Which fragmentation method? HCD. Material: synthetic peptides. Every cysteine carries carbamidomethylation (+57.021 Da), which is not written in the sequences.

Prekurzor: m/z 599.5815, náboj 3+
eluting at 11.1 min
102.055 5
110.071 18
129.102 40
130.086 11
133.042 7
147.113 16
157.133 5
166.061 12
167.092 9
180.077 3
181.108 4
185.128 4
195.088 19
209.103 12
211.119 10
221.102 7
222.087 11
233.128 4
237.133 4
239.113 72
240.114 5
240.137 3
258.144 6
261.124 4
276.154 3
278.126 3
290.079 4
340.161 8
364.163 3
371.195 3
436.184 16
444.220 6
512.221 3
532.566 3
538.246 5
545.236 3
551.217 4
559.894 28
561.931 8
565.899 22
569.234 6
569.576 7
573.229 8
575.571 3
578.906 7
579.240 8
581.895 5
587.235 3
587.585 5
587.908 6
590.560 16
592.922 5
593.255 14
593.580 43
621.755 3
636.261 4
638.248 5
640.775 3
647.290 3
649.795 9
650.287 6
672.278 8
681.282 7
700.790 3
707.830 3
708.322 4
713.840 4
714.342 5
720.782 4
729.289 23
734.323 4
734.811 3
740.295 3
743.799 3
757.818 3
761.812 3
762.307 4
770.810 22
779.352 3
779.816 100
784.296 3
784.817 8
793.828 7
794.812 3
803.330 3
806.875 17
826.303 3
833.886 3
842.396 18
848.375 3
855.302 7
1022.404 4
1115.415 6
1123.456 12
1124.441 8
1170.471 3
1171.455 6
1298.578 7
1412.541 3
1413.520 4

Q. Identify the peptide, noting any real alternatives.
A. THTGERPYGCSDCEK, probability 99%

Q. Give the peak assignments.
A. immonium E = 102.055; immonium H = 110.071; y1-H2O = 129.102; y1-NH3 = 130.086; immonium C(cam) = 133.042; y1 = 147.113; a2 = 211.119; b2-H2O = 221.102; int. PY-CO = 233.128; b2 = 239.113; y2-H2O = 258.144; int. PY = 261.124; y2 = 276.154; int. CE = 290.079; b3 = 340.161; y3 = 436.184; int. TGER = 444.220; y4 = 551.217; y14+++ = 565.899; prec-H2O+++ = 593.580; y10++ = 636.261; y5 = 638.248; b12-H2O++ = 672.278; b12++ = 681.282; y11++ = 700.790; y12-NH3++ = 720.782; y12++ = 729.289; y13-H2O++ = 770.810; y13++ = 779.816; y7 = 855.302; y9 = 1115.415